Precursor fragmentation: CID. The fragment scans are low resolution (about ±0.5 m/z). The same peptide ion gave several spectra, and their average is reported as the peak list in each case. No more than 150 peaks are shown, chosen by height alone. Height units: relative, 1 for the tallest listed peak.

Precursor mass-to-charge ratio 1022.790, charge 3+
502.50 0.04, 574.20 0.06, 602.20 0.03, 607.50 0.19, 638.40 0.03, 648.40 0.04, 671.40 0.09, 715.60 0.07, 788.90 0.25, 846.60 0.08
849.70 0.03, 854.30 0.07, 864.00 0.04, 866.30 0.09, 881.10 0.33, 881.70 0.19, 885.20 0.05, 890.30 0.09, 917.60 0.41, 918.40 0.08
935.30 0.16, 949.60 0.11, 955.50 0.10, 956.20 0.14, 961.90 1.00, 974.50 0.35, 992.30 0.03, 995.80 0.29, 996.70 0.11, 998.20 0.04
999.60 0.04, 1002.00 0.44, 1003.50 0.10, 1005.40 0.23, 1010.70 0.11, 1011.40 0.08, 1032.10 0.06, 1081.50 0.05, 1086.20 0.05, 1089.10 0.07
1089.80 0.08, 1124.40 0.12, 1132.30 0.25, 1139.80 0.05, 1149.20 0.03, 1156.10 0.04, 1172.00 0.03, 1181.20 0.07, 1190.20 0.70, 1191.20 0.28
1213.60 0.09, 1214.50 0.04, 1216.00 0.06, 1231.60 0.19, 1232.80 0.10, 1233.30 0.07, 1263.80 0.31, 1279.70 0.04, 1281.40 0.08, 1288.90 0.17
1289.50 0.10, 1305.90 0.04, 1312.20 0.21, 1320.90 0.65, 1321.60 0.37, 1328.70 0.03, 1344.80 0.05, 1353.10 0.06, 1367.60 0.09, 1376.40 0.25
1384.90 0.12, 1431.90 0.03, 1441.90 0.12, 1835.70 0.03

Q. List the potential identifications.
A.
#1 LALENM[Oxidation]DSDDIAADFTDPIHLDM[Oxidation]ESQK: confident, 99%

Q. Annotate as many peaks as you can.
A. 502.50 (y(8)++), 607.50 (y(10)++), 638.40 (y(5)), 671.40 (b(6)-NH3), 715.60 (y(12)++), 788.90 (y(13)++), 846.60 (y(14)++), 866.30 (y(7)), 881.10 (y(23)+++), 881.70 (y(15)++), 890.30 (b(8)), 917.60 (y(16)++), 961.90 (y(25)+++), 1003.50 (y(8)), 1005.40 (b(9)), 1089.10 (y(19)++), 1132.30 (y(20)++), 1181.20 (y(21)-H2O++), 1190.20 (y(21)++), 1213.60 (y(10)), 1214.50 (y(10) M+1), 1263.80 (y(22)++), 1279.70 (b(23)-H2O++), 1288.90 (b(23)++), 1320.90 (y(23)++), 1328.70 (y(11)), 1353.10 (b(24)++), 1384.90 (y(24)++), 1441.90 (y(25)++), 1835.70 (b(17)-H2O)

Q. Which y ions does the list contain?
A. y5, y7, y8, y10, y11, y12, y13, y14, y15, y16, y19, y20, y21, y22, y23, y24 and y25.

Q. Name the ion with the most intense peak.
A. The ion y(25)+++ accounts for m/z 961.90: the last 25 residues (LENMDSDDIAADFTDPIHLDMESQK), charge 3+.

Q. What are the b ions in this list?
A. b8, b9, b23 and b24.